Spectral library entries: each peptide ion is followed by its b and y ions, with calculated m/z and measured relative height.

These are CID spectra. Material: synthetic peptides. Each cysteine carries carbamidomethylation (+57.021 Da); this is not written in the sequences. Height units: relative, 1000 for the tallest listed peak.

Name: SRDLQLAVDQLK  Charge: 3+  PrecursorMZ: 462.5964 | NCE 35
147.113 10 = y1
260.197 10 = y2
300.659 190 = b5²⁺
301.679 120 = y5²⁺
337.198 140 = y6²⁺
357.201 390 = b6²⁺
359.167 10 = b3
388.255 20 = y3
392.719 1000 = b7²⁺
393.740 230 = y7²⁺
442.253 210 = b8²⁺
472.251 30 = b4
499.767 30 = b9²⁺
503.282 280 = y4
514.311 10 = y9²⁺
563.796 40 = b10²⁺
571.824 10 = y10²⁺
600.310 160 = b5
602.351 780 = y5
620.338 90 = b11²⁺
673.388 330 = y6
713.394 120 = b6
784.431 60 = b7
786.472 140 = y7

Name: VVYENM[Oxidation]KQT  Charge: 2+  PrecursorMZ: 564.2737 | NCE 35
199.144 304 = b2
362.207 87 = b3
376.219 43 = y3
465.205 913 = y7²⁺
491.250 348 = b4
504.745 1000 = b8²⁺
514.740 87 = y8²⁺
523.254 130 = y4
637.297 174 = y5
752.328 43 = b6
766.340 174 = y6
880.423 348 = b7
929.403 696 = y7
1008.482 130 = b8

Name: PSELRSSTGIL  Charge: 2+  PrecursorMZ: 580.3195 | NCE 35
185.092 40 = b2
245.186 40 = y2
314.135 53 = b3
403.255 27 = y4
427.219 67 = b4
429.719 53 = b8²⁺
458.230 400 = b9²⁺
514.772 1000 = b10²⁺
583.320 27 = b5
670.352 53 = b6
733.420 93 = y7
757.384 93 = b7
846.504 93 = y8
858.432 93 = b8
915.453 533 = b9
975.547 120 = y9
1028.537 173 = b10
1062.579 93 = y10

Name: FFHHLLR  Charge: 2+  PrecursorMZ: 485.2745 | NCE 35
175.119 70 = y1
269.677 100 = y4²⁺
285.135 20 = b4²⁺
288.203 70 = y2
295.144 40 = b2
338.206 1000 = y5²⁺
398.219 10 = b6²⁺
401.287 190 = y3
411.740 170 = y6²⁺
432.203 250 = b3
538.346 560 = y4
569.262 50 = b4
675.405 290 = y5
682.346 60 = b5
795.430 80 = b6
822.473 10 = y6

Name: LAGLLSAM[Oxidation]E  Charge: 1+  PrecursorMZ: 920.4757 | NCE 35
295.096 330 = y2
355.234 210 = b4
366.133 80 = y3
453.165 650 = y4
468.318 450 = b5
555.350 180 = b6
566.249 510 = y5
626.387 910 = b7
679.333 190 = y6
736.355 940 = y7
773.423 1000 = b8
807.392 400 = y8

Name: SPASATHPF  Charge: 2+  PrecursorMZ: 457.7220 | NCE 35
166.086 50 = y1
185.092 350 = b2
256.129 380 = b3
263.139 790 = y2
326.656 40 = b7²⁺
330.161 20 = y6²⁺
343.161 170 = b4
365.680 130 = y7²⁺
375.182 170 = b8²⁺
400.198 110 = y3
414.198 1000 = b5
501.246 420 = y4
515.246 50 = b6
572.283 600 = y5
652.305 400 = b7
659.315 880 = y6
730.352 870 = y7
749.358 30 = b8
827.405 10 = y8

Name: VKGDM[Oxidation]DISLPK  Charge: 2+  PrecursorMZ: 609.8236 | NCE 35
228.171 120 = b2
244.166 330 = y2
357.250 30 = y3
400.219 110 = b4
444.282 110 = y4
496.242 10 = y9²⁺
547.254 20 = b5
557.366 280 = y5
560.289 480 = y10²⁺
662.281 160 = b6
672.393 50 = y6
775.365 80 = b7
819.428 140 = y7
862.398 50 = b8
934.455 40 = y8
975.482 540 = b9
991.477 1000 = y9
1072.534 10 = b10

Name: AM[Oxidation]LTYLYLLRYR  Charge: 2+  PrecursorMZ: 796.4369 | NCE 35
332.164 88 = b3
338.182 618 = y2
433.212 88 = b4
442.261 147 = y6²⁺
494.283 323 = y3
498.803 177 = y7²⁺
580.335 441 = y8²⁺
596.275 206 = b5
607.367 382 = y4
627.849 294 = b10²⁺
630.859 382 = y9²⁺
687.401 1000 = y10²⁺
709.359 177 = b6
720.452 441 = y5
760.918 706 = y11²⁺
872.422 118 = b7
883.515 500 = y6
985.506 118 = b8
996.599 323 = y7
1098.590 88 = b9
1159.662 206 = y8
1254.692 323 = b10
1260.710 118 = y9
1373.794 147 = y10
1417.755 412 = b11

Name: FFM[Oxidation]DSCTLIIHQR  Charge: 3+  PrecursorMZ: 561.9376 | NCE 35
175.119 10 = y1
277.164 60 = y4²⁺
295.144 70 = b2
303.178 60 = y2
333.706 30 = y5²⁺
390.248 40 = y6²⁺
440.236 130 = y3
440.772 60 = y7²⁺
442.180 50 = b3
520.787 40 = y8²⁺
553.320 460 = y4
621.817 260 = y10²⁺
644.238 20 = b5
666.405 130 = y5
691.318 20 = b11²⁺
695.334 1000 = y11²⁺
755.347 20 = b12²⁺
768.869 180 = y12²⁺
779.489 90 = y6
804.269 10 = b6
880.536 20 = y7
905.317 20 = b7
1018.401 20 = b8
1131.485 20 = b9

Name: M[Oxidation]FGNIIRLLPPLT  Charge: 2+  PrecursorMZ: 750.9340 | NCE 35
330.202 30 = y3
427.255 740 = y4
540.339 20 = y5
579.260 10 = b5
586.336 40 = b10²⁺
634.863 110 = b11²⁺
677.416 80 = y12²⁺
691.405 340 = b12²⁺
692.344 210 = b6
809.524 20 = y7
922.608 20 = y8
961.529 30 = b8
1074.613 1000 = b9
1171.666 10 = b10
1268.718 20 = b11

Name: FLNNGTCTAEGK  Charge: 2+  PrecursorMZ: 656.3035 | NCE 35
204.134 110 = y2
261.160 160 = b2
333.177 90 = y3
375.203 90 = b3
404.214 110 = y4
489.246 90 = b4
505.262 130 = y5
526.227 330 = y10²⁺
546.267 40 = b5
647.315 1000 = b6
665.292 220 = y6
766.340 200 = y7
807.345 20 = b7
823.361 480 = y8
908.393 20 = b8
937.404 360 = y9
979.430 30 = b9
1051.447 710 = y10
1108.473 140 = b10
1164.531 20 = y11
1165.494 20 = b11

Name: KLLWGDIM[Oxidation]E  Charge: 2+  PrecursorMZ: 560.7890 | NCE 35
242.186 76 = b2
295.096 545 = y2
299.689 15 = b5²⁺
355.270 621 = b3
408.180 197 = y3
413.745 30 = b7²⁺
487.262 1000 = b8²⁺
523.207 106 = y4
541.350 970 = b4
580.228 606 = y5
598.371 136 = b5
713.398 212 = b6
766.308 879 = y6
826.482 773 = b7
879.392 136 = y7
973.518 849 = b8
992.476 15 = y8

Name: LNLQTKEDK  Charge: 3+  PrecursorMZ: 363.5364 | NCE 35
147.113 30 = y1
228.134 150 = b2
262.140 20 = y2
341.218 30 = b3
374.695 30 = y6²⁺
391.182 20 = y3
431.237 1000 = y7²⁺
471.748 60 = b8²⁺
488.259 650 = y8²⁺
620.325 20 = y5